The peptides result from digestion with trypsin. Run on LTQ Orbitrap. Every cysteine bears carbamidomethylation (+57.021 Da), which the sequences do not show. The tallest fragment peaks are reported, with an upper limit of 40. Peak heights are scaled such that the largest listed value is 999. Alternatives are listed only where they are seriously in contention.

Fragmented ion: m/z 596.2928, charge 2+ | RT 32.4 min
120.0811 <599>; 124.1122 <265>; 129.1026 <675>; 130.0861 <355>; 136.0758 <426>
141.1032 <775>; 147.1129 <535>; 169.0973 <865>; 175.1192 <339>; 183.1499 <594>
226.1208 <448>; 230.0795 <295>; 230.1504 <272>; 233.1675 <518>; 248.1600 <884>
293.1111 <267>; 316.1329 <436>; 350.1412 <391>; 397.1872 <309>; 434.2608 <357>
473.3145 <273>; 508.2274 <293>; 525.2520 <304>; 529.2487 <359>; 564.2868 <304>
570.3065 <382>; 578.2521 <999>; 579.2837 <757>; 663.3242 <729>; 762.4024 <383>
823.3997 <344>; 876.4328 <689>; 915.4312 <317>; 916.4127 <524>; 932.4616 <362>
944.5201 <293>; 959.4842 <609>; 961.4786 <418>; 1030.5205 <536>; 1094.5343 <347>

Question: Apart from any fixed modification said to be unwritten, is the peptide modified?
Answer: Yes, the peptide bears oxidation on M3.

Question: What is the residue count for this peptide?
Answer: It contains 11 residues.

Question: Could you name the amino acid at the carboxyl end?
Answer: K = lysine.

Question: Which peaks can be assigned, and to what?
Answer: 147.1129 y1; 248.1600 y2; 434.2608 y4; 663.3242 y6; 762.4024 y7; 876.4328 y8; 1094.5343 y10; 169.0973 b2; 316.1329 b3; 529.2487 b5; 129.1026 y1-H2O; 130.0861 y1-NH3; 230.1504 y2-H2O; 959.4842 y9-CH4SO; 1030.5205 y10-CH4SO; 141.1032 a2; 564.2868 precursor-CH4SO++

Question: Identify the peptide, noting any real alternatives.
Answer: PAM(+15.99)NVNDSVTK (0.90)

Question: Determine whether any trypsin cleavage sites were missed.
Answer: No, none.

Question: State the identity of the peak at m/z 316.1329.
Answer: The ion at m/z 316.1329 is b3, corresponding to the first 3 residues (PAM), charge 1+.

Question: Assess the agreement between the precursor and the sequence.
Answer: Taking 596.2873 as the calculated m/z, the error equals +9.1 ppm.